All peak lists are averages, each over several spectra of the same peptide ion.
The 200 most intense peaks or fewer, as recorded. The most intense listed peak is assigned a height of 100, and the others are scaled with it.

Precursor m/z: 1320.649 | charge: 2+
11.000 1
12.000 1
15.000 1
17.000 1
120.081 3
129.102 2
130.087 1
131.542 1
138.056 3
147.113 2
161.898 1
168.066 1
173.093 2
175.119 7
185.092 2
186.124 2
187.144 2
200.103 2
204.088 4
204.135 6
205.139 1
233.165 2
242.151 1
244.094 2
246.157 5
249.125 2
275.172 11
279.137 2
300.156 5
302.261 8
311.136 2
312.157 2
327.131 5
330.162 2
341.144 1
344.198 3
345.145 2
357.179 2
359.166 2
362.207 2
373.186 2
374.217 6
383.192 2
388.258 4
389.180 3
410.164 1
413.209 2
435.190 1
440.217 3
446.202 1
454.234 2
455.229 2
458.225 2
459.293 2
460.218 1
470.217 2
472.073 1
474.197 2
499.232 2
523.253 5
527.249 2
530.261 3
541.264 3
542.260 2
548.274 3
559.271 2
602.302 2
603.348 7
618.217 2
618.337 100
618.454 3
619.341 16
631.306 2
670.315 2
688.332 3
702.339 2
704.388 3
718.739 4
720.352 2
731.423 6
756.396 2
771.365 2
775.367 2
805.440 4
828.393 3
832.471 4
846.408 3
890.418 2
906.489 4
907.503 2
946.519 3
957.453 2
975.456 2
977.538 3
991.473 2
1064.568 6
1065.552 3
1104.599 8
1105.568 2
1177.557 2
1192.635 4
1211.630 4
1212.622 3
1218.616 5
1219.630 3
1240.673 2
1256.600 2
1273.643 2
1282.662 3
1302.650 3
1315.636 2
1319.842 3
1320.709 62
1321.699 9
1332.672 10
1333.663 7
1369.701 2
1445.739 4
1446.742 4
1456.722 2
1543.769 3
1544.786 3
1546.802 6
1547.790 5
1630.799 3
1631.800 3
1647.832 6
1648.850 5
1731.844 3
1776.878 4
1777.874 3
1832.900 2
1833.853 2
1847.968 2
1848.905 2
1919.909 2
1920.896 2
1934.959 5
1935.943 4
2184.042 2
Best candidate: TLDGATFSAETTLNNGTNTIPFQAR 0.99
Modifications: none
Elemental formula: C113H178N32O41
Stretches of unproven order: T1-D3, G4-A5, S8-A9, G16-T17, P21-F22
Annotation:
120.08: immonium F
173.09: int(AT)
175.12: y1
187.14: a2
200.10: int(QA)
244.09: int(DGA)
246.16: y2
249.13: int(TF)
312.16: b3-H2O
330.16: b3
345.15: int(DGAT)
357.18: int(LDGA)
373.19: int(PFQ)
374.22: y3
435.19: int(FSAE)
440.22: b5-H2O
458.23: b5
541.26: b6-H2O
542.26: b6-H2O 13C
559.27: b6
618.34: y5
619.34: y5 13C
688.33: b7-H2O
731.42: y6
775.37: b8-H2O
832.47: y7
846.41: b9-H2O
946.52: y8
975.46: b10-H2O
1104.60: y10
1177.56: b12-H2O
1218.62: y11
1219.63: y11 13C
1315.64: y12-NH3
1332.67: y12
1333.66: y12 13C
1445.74: y13
1446.74: y13 13C
1546.80: y14
1547.79: y14 13C
1630.80: y15-NH3
1631.80: y15-NH3 13C
1647.83: y15
1648.85: y15 13C
1776.88: y16
1777.87: y16 13C
1934.96: y18
1935.94: y18 13C

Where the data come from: organism=Escherichia coli. The data were collected using HCD fragmentation.